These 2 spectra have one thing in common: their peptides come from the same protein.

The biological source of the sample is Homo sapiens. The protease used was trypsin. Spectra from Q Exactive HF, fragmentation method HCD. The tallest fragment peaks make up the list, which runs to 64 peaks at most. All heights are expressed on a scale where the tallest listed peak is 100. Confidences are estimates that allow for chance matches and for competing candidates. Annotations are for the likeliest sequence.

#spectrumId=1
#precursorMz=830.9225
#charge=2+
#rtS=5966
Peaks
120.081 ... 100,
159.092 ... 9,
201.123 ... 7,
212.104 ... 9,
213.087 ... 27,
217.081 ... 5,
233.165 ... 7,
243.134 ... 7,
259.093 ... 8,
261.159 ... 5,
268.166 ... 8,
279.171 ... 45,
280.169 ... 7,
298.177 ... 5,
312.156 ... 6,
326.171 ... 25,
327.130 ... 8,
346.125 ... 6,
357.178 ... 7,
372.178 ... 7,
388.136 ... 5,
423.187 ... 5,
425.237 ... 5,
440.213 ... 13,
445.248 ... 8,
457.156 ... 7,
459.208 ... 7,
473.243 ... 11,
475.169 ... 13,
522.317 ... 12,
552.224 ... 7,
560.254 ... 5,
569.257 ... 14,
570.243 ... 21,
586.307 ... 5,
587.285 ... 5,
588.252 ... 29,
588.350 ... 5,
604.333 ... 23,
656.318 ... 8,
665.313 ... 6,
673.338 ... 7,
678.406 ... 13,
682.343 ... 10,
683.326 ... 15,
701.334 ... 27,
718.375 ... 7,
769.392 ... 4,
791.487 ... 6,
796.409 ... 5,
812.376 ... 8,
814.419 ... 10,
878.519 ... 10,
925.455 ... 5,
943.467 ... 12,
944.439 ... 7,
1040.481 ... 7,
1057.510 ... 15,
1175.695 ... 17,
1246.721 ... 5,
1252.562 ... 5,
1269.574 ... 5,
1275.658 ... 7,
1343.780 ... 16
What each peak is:
ion	m/z
y2 +FL	279.171
y5 +PDL	604.333
y6 +N	718.375
b2 +LS	201.123
b4 +EE	459.208
b5 +E	588.252
b6 +I	701.334
b7 +L	814.419
b8 +E	943.467
b9 +N	1057.510
b11 +PD	1269.574
y2-18	261.159
b3-18	312.156
b5-18	570.243
b6-18	683.326
b7-18	796.409
b8-18	925.455
b9-17	1040.481
b11-17	1252.562
a5	560.254
a6	673.338
int. NP	212.104
int. PD	213.087
int. SE	217.081
int. EI	243.134
int. EE	259.093
int. PDL	326.171
int. NPD	327.130
int. SEE	346.125
int. LEN	357.178
int. EEI	372.178
int. EEE	388.136
int. NPDL	440.213
int. PDLF	473.243
int. SEEE	475.169
immonium F	120.081
Candidates: {"LSEEEILENPDLFL": "99%"}

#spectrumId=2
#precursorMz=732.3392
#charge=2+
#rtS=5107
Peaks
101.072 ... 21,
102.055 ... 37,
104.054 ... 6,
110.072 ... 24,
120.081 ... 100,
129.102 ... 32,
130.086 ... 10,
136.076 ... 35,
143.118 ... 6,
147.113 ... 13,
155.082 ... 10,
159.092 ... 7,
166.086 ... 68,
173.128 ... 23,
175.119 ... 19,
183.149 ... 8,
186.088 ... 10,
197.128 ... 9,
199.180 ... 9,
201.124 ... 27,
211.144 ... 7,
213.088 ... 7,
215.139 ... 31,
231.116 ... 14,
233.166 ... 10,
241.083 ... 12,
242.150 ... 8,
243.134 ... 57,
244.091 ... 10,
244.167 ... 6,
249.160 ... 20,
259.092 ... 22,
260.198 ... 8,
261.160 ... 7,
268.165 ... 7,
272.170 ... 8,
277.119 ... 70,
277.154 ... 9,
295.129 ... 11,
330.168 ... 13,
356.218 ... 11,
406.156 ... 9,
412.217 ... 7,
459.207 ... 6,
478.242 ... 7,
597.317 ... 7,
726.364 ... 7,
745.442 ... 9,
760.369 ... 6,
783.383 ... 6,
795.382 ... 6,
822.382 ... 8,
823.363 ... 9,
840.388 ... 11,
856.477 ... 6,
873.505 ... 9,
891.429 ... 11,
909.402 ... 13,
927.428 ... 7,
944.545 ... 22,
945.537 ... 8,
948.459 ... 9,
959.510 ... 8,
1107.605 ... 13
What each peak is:
ion	m/z
y1 +F	166.086
y2 +E	295.129
y8	891.429
y9 +G	948.459
b2 +AN	186.088
b9	840.388
b10 +S	927.428
y2-18	277.119
y3-18	406.156
b9-18	822.382
b9-17	823.363
b10-18	909.402
int. PGL	268.165
int. SLE	330.168
int. SLEE	459.207
immonium Q	101.072
immonium E	102.055
immonium F	120.081
Candidates: {"ANQDSGPGLSLEEF": "99%"}

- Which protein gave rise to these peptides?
  Reticulocalbin-2 (RCN2, Q14257).

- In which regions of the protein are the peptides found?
  ANQDSGPGLSLEEF (161-174), LSEEEILENPDLFL (283-296).

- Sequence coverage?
  Of 317 residues, they cover 28 (9%).